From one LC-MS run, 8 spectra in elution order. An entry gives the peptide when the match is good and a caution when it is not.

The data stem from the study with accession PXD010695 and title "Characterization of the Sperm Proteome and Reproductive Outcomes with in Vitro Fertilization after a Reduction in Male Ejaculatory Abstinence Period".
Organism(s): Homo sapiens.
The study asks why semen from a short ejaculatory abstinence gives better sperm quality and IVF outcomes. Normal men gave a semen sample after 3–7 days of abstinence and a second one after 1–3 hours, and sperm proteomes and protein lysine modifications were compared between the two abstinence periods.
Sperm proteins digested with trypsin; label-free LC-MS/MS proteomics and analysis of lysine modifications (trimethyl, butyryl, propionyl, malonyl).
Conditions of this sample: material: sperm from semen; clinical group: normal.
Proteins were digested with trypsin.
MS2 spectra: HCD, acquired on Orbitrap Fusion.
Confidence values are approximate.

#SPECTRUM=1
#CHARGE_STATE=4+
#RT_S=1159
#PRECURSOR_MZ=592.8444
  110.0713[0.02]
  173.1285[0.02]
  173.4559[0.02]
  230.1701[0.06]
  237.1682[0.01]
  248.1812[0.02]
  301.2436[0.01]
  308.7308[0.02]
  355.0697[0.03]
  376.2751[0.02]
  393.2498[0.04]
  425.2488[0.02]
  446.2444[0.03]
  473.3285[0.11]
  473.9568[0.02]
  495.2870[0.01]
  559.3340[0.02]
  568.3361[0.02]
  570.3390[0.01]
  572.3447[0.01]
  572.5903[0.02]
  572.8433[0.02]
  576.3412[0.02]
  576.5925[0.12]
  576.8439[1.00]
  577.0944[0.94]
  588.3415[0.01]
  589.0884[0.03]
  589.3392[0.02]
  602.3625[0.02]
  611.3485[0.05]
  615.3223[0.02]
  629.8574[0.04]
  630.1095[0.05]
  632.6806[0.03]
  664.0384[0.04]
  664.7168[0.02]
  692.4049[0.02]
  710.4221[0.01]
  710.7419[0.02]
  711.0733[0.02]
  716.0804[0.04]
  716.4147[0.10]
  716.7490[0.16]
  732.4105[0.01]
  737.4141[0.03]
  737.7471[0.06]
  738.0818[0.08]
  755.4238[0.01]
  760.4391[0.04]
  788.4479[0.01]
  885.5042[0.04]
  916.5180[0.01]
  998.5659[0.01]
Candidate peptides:
#1 [+229.1629]-M[+15.9949]K[+229.1629]N[+0.9840]YNK[+229.1629]PWEPK[+229.1629]	75%
#2 something unlisted	25%
Measured neutral mass: 2367.348 Da
Fragment matches: 376.2751: y1 | 473.3285: y2 | 237.1682: y2^2 | 602.3625: y3 | 788.4479: y4 | 885.5042: y5 | 760.4391: y8^2 | 664.7168: y10^3 | 425.2488: b3^2 | 495.2870: b6^3 | 632.6806: b9^3 | 576.8439: prec-CH4SO^4 | 588.3415: prec-H2O^4 | 230.1701: intact tag | 577.0944: prec-CH4SO^4 isotope

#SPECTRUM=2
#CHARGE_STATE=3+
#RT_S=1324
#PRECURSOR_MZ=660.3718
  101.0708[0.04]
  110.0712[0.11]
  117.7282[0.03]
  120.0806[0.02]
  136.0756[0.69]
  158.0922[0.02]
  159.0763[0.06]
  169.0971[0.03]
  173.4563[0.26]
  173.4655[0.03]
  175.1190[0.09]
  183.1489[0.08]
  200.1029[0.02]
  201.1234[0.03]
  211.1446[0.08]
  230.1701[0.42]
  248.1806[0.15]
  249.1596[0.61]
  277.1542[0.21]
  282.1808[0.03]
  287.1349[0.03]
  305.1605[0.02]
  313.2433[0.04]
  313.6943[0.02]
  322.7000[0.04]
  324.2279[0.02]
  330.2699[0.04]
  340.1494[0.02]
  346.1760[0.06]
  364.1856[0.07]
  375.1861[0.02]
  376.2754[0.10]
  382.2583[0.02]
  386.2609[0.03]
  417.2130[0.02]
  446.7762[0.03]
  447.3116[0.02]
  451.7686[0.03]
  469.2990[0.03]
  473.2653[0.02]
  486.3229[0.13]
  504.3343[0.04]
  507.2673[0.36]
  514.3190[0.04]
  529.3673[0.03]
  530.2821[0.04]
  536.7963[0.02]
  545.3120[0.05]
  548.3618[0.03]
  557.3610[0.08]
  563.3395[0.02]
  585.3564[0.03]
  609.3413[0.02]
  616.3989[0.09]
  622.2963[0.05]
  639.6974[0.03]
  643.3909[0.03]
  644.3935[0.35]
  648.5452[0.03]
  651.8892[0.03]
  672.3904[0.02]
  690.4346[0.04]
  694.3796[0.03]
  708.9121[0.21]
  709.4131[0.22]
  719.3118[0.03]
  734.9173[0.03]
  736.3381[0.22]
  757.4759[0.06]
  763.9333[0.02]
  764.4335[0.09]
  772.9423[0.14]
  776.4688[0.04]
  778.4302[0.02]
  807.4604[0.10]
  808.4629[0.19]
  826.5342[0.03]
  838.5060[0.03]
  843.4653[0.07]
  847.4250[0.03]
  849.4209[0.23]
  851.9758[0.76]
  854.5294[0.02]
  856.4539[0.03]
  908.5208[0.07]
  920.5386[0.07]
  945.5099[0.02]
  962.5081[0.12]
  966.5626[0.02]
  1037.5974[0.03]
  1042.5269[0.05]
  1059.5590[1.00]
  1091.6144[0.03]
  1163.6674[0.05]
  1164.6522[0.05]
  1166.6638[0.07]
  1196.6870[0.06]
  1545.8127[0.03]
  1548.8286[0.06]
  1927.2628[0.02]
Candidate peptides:
#1 YLSAQK[+229.1629]PLLNDGQFR	99%
Modified residues: a TMT 6/10/11-plex tag on K6; Theoretical neutral mass: 1978.0839 Da; Mass error: +4.9 ppm; Backbone bonds with an ion: 12 of 14; Organism: Homo sapiens; Measured neutral mass: 1978.094 Da; Order not fixed by the main ion series: G12-F14
Fragment matches: 175.1190: y1 | 507.2673: y4 | 622.2963: y5 | 736.3381: y6 | 849.4209: y7 | 962.5081: y8 | 1059.5590: y9 | 530.2821: y9^2 | 708.9121: y10^2 | 772.9423: y11^2 | 808.4629: y12^2 | 851.9758: y13^2 | 908.5208: y14^2 | 277.1542: b2 | 364.1856: b3 | 920.5386: b6 | 158.0922: y1-NH3 | 305.1605: y2-NH3 | 719.3118: y6-NH3 | 1042.5269: y9-NH3 | 763.9333: y11-H2O^2 | 764.4335: y11-NH3^2 | 843.4653: y13-NH3^2 | 346.1760: b3-H2O | 417.2130: b4-H2O | 451.7686: b6-H2O^2 | 249.1596: a2 | 159.0763: int. SA | 183.1489: int. PL-CO | 200.1029: int. AQ | 201.1234: int. LS | 211.1446: int. PL | 287.1349: int. SAQ | 324.2279: int. PLL | 486.3229: int. QK[+229.1629] | 557.3610: int. AQK[+229.1629] | 644.3935: int. SAQK[+229.1629] | 101.0708: Q immonium | 120.0806: F immonium | 136.0756: Y immonium | 230.1701: intact tag | 709.4131: y10^2 isotope

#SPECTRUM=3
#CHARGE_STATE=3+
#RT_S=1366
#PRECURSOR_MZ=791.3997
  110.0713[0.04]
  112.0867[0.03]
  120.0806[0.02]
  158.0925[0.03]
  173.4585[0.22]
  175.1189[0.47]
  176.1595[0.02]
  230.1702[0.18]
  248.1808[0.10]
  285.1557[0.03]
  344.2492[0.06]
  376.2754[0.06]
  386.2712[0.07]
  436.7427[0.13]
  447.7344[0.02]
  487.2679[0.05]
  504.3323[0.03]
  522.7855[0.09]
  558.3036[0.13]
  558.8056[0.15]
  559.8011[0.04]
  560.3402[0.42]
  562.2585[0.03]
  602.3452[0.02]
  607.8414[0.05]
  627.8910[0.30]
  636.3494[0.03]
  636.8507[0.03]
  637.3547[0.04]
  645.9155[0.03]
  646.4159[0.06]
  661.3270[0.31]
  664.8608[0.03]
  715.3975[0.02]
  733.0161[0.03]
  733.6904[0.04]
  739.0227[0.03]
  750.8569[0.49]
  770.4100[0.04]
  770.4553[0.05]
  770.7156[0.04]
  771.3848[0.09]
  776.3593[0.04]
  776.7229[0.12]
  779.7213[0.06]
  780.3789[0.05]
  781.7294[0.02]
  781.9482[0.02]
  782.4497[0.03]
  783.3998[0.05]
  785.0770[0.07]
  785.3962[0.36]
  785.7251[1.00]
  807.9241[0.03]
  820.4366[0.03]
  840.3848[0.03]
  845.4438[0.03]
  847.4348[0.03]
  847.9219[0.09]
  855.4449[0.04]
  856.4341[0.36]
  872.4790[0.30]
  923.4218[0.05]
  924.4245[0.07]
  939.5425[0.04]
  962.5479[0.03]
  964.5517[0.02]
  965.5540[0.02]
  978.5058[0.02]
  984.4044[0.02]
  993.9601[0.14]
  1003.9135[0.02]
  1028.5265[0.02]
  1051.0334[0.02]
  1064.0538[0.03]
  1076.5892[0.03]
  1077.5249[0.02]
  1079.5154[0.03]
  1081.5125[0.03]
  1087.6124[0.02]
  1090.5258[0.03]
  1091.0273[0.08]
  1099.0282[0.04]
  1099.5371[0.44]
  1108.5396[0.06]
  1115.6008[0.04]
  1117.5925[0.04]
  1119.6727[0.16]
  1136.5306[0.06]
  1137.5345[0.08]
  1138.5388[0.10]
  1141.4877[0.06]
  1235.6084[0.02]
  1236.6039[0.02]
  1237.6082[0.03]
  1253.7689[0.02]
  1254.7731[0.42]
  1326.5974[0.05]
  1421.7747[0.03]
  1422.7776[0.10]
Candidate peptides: none found
Measured neutral mass: 2371.177 Da

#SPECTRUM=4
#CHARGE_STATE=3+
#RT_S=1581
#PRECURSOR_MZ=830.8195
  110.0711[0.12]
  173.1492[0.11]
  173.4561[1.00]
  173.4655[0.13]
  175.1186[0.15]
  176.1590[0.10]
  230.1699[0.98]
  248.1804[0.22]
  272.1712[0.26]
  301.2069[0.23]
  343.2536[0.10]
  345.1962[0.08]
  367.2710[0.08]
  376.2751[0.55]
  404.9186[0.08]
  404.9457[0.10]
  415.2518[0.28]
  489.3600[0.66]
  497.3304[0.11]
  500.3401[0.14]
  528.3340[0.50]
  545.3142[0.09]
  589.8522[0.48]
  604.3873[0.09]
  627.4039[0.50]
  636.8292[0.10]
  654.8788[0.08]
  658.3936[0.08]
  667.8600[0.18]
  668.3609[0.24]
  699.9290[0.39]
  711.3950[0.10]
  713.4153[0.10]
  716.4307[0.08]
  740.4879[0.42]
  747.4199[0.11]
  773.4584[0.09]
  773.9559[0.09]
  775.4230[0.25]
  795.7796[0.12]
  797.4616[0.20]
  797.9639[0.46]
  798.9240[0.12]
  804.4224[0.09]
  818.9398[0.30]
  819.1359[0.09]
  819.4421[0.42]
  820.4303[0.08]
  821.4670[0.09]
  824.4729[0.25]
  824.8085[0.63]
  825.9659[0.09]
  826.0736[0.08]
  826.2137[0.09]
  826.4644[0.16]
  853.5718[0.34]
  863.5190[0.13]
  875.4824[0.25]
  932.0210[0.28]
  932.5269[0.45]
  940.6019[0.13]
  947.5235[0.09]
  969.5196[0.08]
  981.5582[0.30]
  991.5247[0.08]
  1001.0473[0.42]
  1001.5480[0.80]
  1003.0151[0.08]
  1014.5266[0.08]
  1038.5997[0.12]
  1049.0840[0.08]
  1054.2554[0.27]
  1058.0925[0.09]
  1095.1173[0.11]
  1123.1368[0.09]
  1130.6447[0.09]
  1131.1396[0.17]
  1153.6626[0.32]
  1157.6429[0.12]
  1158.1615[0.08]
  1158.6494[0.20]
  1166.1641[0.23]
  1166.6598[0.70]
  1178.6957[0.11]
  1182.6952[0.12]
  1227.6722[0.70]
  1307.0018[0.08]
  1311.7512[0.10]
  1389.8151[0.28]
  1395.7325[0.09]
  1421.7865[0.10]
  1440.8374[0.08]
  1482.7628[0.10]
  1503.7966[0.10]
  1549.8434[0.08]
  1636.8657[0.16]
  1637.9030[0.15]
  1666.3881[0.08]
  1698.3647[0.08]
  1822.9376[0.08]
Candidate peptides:
#1 [+229.1629]-ANLVLLSGANEGK[+229.1629]C[+57.0215]DLK[+229.1629] isolated at M+1	99%
Modified residues: a TMT 6/10/11-plex tag on the N-terminus, a TMT 6/10/11-plex tag on K13, carbamidomethylation on C14 and a TMT 6/10/11-plex tag on K17; Theoretical neutral mass: 2488.4292 Da; Backbone bonds with an ion: 14 of 16; Organism: Homo sapiens; Measured neutral mass: 2489.437 Da (M+1 peak); Order not fixed by the main ion series: G8-A9, G12-K13
Fragment matches: 376.2751: y1 | 489.3600: y2 | 604.3873: y3 | 1178.6957: y6 | 589.8522: y6^2 | 1421.7865: y8 | 711.3950: y8^2 | 1549.8434: y10 | 775.4230: y10^2 | 1636.8657: y11 | 818.9398: y11^2 | 875.4824: y12^2 | 932.0210: y13^2 | 981.5582: y14^2 | 1095.1173: y16^2 | 301.2069: b1 | 415.2518: b2 | 528.3340: b3 | 627.4039: b4 | 740.4879: b5 | 853.5718: b6 | 940.6019: b7 | 1182.6952: b10 | 1311.7512: b11 | 863.5190: b13^2 | 1001.0473: b15^2 | 1049.0840: b16-NH3^2 | 500.3401: a3 | 824.4729: prec-H2O^3 | 824.8085: prec-NH3^3 | 230.1699: intact tag | 819.4421: y11^2 isotope | 932.5269: y13^2 isotope | 1001.5480: b15^2 isotope

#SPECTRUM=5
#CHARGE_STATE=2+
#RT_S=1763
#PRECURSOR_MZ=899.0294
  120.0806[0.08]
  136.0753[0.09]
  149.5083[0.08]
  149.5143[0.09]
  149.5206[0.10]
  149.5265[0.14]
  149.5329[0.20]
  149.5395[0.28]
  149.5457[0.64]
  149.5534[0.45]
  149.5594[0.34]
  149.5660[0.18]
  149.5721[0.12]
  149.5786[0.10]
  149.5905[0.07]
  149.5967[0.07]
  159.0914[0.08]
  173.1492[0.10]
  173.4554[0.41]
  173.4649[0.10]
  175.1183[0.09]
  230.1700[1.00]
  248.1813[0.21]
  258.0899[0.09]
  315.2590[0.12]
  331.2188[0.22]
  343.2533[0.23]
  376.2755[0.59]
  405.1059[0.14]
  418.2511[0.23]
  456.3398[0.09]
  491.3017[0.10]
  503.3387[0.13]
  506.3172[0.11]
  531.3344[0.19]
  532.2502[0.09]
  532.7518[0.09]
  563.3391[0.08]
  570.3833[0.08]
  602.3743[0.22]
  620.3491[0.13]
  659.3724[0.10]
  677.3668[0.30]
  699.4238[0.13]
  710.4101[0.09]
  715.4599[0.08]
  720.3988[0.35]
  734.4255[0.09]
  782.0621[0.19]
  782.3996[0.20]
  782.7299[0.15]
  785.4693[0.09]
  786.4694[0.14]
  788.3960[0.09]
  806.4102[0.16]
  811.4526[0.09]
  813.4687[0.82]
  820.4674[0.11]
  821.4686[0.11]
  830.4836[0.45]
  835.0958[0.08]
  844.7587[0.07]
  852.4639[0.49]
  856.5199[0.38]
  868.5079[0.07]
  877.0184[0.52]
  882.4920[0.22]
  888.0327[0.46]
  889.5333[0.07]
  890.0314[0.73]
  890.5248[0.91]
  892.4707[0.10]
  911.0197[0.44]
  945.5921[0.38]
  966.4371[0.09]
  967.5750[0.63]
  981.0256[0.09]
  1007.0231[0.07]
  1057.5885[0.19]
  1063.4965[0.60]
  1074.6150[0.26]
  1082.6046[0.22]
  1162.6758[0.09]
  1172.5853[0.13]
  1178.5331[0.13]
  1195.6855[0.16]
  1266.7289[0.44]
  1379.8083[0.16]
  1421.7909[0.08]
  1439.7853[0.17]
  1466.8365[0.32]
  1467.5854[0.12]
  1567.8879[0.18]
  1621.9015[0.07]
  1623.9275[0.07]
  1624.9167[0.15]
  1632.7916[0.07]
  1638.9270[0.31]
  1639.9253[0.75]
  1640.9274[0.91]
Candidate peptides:
#1 [+229.1629]-TSIAIDTIINQK[+229.1629] with a sodium ion in place of a proton (+21.982 Da) (unlocalised)	90%
Organism: Homo sapiens; Measured neutral mass: 1796.044 Da
Fragment matches: 376.2755: y1 | 945.5921: y6 | 1082.6046: y7 | 1195.6855: y8 | 1266.7289: y9 | 1379.8083: y10 | 1466.8365: y11 | 331.2188: b1 | 418.2511: b2 | 531.3344: b3 | 602.3743: b4 | 715.4599: b5 | 852.4639: b6 | 1421.7909: b11 | 503.3387: a3 | 890.0314: prec-H2O^2 | 890.5248: prec-NH3^2 | 230.1700: intact tag

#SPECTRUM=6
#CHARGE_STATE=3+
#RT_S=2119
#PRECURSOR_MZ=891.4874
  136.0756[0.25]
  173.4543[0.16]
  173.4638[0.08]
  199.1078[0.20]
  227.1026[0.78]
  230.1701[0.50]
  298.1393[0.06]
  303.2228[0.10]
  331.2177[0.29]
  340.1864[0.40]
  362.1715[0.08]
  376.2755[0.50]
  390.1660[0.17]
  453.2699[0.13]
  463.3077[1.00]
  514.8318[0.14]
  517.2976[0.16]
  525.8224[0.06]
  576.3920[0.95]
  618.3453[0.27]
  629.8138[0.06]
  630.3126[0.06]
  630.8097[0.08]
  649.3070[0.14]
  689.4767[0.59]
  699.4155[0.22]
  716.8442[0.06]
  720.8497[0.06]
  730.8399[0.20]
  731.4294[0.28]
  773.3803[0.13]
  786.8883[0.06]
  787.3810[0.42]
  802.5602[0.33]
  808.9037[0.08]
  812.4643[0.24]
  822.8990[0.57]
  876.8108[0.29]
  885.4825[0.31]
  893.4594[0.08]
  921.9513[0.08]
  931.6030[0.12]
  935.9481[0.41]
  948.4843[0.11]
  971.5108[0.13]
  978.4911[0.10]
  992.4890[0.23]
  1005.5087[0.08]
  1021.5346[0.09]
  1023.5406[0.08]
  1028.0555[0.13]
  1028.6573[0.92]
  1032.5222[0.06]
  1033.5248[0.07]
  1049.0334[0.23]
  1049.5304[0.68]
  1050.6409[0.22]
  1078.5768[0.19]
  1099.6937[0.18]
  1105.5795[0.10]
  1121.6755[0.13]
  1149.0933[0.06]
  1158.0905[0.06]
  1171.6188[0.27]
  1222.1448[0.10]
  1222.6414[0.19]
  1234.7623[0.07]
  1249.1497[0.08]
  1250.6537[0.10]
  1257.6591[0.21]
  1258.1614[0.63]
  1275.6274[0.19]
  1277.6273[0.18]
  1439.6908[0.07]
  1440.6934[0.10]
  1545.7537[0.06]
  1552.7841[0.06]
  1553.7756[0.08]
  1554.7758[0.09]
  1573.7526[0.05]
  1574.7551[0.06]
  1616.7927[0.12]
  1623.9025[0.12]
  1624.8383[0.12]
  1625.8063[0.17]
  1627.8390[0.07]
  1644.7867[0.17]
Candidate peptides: no peptide assigned
Measured neutral mass: 2671.440 Da

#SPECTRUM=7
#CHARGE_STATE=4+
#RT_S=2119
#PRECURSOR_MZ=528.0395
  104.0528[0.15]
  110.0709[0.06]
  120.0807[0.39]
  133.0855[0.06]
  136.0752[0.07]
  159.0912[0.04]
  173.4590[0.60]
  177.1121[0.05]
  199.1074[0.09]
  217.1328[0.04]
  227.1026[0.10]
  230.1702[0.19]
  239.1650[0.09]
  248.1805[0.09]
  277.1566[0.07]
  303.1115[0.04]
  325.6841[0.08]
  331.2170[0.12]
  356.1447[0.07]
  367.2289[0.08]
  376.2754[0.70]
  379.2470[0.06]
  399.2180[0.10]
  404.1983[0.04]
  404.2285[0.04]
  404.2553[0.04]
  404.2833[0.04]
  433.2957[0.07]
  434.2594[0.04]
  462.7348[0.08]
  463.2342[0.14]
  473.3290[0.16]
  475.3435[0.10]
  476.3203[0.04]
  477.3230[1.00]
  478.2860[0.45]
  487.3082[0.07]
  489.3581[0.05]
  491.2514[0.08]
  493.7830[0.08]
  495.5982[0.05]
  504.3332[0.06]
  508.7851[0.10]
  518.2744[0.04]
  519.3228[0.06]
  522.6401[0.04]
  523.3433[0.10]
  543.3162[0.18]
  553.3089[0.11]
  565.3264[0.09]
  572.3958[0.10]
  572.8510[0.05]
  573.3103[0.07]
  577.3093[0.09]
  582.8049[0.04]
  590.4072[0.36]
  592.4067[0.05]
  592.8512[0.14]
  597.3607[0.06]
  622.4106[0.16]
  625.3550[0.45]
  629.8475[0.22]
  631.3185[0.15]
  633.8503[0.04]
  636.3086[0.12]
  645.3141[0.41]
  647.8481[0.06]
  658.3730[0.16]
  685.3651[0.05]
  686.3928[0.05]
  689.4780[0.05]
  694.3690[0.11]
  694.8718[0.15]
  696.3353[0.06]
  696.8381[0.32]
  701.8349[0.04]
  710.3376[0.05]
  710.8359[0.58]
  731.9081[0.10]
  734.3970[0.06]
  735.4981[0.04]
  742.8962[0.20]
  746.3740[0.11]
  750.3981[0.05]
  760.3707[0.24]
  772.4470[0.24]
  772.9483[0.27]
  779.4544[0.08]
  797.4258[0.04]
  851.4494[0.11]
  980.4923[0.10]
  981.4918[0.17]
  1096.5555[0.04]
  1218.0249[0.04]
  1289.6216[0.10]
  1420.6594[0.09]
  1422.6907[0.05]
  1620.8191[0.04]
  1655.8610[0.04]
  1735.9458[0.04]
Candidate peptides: unidentified
Measured neutral mass: 2108.129 Da

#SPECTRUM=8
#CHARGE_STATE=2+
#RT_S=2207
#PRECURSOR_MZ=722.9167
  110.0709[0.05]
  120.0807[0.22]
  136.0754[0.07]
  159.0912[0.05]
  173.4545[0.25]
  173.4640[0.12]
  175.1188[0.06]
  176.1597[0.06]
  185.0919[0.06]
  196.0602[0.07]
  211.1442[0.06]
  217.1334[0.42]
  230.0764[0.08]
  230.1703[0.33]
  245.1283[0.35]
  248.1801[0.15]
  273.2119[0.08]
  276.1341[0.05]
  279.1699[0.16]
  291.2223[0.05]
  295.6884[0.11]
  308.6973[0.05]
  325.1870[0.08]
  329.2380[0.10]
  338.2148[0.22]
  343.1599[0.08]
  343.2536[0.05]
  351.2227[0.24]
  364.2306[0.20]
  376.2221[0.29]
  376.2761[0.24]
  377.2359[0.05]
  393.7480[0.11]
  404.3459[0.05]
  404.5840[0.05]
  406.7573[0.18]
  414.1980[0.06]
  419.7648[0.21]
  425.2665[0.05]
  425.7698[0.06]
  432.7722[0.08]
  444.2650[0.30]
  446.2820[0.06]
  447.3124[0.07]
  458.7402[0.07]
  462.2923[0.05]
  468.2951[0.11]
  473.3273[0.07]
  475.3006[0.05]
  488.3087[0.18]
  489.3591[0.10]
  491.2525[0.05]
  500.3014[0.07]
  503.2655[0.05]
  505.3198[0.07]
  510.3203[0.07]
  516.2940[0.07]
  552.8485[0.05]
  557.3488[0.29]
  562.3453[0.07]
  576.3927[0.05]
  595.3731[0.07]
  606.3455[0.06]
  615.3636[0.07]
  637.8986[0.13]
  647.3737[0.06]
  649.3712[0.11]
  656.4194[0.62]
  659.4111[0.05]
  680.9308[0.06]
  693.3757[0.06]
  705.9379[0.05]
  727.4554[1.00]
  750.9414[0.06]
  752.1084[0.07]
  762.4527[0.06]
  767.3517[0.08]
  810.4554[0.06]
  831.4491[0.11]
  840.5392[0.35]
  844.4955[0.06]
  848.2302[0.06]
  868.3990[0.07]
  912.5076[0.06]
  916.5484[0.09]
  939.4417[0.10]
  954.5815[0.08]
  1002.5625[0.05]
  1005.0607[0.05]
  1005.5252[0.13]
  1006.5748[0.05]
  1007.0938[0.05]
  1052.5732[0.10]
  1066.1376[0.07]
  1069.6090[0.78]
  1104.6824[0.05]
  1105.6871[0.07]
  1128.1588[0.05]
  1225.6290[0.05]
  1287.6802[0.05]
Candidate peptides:
#1 [+229.1629]-VDIVAINDPFI	99%
Modified residues: a TMT 6/10/11-plex tag on the N-terminus; Theoretical neutral mass: 1443.8176 Da; Mass error: +0.8 ppm; Backbone bonds with an ion: 9 of 10; Organism: Homo sapiens; Measured neutral mass: 1443.819 Da; Peptide ends: one end was not made by the enzyme; Order not fixed by the main ion series: F10-I11
Fragment matches: 279.1699: y2 | 376.2221: y3 | 491.2525: y4 | 329.2380: b1 | 444.2650: b2 | 557.3488: b3 | 656.4194: b4 | 727.4554: b5 | 840.5392: b6 | 954.5815: b7 | 1069.6090: b8 | 1052.5732: b8-NH3 | 343.1599: int. IND | 414.1980: int. AIND | 120.0807: F immonium | 230.1703: intact tag